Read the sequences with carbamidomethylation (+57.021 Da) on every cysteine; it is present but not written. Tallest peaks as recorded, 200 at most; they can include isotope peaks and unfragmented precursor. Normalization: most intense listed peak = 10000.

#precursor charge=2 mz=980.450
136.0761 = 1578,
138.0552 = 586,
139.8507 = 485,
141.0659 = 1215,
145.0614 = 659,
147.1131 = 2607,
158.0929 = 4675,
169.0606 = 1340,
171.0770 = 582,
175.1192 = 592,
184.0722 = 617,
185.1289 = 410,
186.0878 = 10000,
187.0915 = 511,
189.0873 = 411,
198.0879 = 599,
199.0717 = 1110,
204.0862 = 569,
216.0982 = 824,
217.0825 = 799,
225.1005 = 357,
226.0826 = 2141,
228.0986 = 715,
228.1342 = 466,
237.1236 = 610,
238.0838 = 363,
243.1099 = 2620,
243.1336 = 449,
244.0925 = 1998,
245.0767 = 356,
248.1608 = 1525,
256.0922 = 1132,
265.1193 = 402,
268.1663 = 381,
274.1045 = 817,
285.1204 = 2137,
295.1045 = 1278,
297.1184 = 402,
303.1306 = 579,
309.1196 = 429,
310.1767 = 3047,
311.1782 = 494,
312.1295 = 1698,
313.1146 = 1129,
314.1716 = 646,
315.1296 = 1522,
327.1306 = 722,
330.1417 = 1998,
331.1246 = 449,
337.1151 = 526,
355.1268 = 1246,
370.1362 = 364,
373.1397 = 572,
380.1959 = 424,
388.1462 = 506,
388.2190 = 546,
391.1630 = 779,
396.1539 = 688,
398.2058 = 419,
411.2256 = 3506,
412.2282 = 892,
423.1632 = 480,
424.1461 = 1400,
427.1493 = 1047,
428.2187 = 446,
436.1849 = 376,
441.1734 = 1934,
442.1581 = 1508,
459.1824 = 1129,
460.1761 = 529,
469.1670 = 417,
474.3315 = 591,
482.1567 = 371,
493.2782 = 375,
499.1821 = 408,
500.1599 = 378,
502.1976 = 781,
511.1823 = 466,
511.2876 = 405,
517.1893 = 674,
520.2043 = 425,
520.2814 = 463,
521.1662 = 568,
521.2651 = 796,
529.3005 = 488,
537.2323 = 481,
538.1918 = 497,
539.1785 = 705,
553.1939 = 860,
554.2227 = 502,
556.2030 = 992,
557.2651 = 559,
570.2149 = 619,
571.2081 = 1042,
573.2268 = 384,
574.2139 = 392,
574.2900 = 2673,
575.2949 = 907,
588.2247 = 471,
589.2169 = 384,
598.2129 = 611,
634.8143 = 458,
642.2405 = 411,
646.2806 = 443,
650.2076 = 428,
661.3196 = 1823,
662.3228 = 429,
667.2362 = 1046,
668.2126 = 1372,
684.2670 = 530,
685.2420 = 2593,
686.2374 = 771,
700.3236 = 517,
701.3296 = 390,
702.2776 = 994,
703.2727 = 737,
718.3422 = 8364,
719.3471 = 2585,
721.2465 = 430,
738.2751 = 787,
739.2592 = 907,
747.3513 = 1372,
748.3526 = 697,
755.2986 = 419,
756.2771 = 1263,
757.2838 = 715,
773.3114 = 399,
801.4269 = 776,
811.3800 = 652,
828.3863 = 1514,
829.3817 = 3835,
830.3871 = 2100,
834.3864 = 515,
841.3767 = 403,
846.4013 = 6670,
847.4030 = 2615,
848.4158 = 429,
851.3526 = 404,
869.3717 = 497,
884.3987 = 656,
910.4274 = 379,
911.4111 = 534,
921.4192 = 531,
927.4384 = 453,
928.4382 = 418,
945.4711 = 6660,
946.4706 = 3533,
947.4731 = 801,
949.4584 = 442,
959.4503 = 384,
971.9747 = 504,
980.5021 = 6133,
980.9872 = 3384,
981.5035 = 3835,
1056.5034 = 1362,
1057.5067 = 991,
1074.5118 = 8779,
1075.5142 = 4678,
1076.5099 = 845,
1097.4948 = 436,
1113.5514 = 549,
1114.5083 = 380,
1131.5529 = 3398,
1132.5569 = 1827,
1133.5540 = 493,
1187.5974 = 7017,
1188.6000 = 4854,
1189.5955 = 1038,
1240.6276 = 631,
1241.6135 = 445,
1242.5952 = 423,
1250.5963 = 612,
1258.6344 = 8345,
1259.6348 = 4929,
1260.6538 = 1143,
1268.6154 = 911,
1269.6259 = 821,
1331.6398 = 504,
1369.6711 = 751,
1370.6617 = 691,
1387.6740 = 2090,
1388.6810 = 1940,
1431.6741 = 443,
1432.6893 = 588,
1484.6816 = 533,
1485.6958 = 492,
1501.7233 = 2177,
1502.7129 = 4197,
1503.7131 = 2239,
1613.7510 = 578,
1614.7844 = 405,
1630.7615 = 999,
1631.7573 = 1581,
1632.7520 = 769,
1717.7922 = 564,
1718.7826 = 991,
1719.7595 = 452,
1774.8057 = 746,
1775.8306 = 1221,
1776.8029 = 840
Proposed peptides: {"NAGSENEALEVQGSYTYK": 0.50, "NAGSENEAIEVQGSYTYK": 0.50}
Matched peaks under the best match:
186.09	b2
1074.51	y9
718.34	y6
1258.63	y11
1187.60	y10
846.40	y7
945.47	y8
1259.63	y11 isotope
1188.60	y10 isotope
1075.51	y9 isotope
158.09	a2
829.38	y7-17
946.47	y8 isotope
411.23	y3
310.18	y2
574.29	y4
243.11	b3
847.40	y7 isotope
147.11	y1
685.24	b7-17
719.35	y6 isotope
1501.72	y13
226.08	b3-17
830.39	y7-17 isotope
1387.67	y12
244.09	int(EN)
330.14	b4
1388.68	y12 isotope
441.17	b5-18
661.32	y5
312.13	b4-18
1631.76	y14 isotope
136.08	immonium Y
315.13	int(NEA)
828.39	y7-18
442.16	b5-17
1056.50	y9-18
169.06	b2-17
756.28	b8-17
256.09	int(GSE-18)
313.11	b4-17
459.18	b5
199.07	int(SE-18)
1189.60	y10 2nd isotope
1630.76	y14
702.28	b7
556.20	b6-17
1718.78	y15 isotope
1057.51	y9-18 isotope
575.29	y4 isotope
412.23	y3 isotope
1076.51	y9 2nd isotope
216.10	int(AGS)
274.10	int(GSE)
947.47	y8 2nd isotope
217.08	int(SE)
1632.75	y14 2nd isotope
1369.67	y12-18
1774.81	y16
757.28	b8-17 isotope
145.06	int(GS)
314.17	int(EAL)
1240.63	y11-18
237.12	int(YT-28)
198.09	int(AGS-18)
1613.75	y14-17
1717.79	y15
557.27	y4-17
1484.68	y13-17
187.09	b2 isotope
388.15	int(GSEN)
869.37	b9-17
311.18	y2 isotope
1485.70	y13-17 isotope
228.13	int(VQ)
243.13	int(LE)
331.12	int(SEN)
1241.61	y11-17
662.32	y5 isotope
755.30	b8-18
189.09	int(SE-28)
185.13	int(AL)
265.12	int(YT)
297.12	int(NEA-18)
773.31	b8
573.23	b6
1114.51	b11
436.18	int(QGSY)
225.10	b3-18

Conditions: The protease here was trypsin. Mass spectrometer used: Q Exactive HF.